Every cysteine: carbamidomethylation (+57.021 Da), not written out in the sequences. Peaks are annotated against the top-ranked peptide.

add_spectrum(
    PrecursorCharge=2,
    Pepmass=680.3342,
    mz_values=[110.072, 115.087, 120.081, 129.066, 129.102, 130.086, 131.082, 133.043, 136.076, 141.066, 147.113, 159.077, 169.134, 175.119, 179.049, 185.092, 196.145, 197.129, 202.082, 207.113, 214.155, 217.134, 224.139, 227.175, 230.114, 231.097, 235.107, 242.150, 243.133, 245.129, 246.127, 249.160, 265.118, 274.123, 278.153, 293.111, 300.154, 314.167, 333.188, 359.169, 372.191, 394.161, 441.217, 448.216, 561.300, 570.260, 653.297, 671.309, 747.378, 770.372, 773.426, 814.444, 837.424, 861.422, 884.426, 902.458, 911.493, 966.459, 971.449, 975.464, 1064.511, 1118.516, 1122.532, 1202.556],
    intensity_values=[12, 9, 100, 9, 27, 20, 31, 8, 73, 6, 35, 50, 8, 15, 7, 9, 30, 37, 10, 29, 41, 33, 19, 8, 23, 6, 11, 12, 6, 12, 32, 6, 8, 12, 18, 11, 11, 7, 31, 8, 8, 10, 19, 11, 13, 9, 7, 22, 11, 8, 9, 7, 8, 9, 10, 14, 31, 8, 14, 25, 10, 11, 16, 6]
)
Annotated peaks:
imm. F: 120.08
y1-H2O: 129.10
y1-NH3: 130.09
imm. Y: 136.08
y1: 147.11
a2: 214.16
b2-H2O: 224.14
b2: 242.15
y2: 278.15
b3-NH3: 372.19
internal TEY: 394.16
y3: 441.22
internal FSNV: 448.22
y4: 570.26
y5-H2O: 653.30
y5: 671.31
y6: 770.37
y7: 884.43
y8: 971.45
b9-H2O: 1064.51
y9: 1118.52
Best candidate: QLFSNVTEYMK (99%)
Modifications: none
Precursor error: -0.1 ppm
Share of listed intensity explained: 43%
Observed mass: 1358.654 Da

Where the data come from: Species listed for the study: Spodoptera frugiperda and Trichoplusia ni. Sample details: strain: Sf21; material: cells; extract: tryptic peptides, high pH reversed-phase prefractionated; method: MaxQuant Andromeda peak list, HCD FTMS. Protease: trypsin. The software merged each recognised isotope cluster into one peak at charge 1.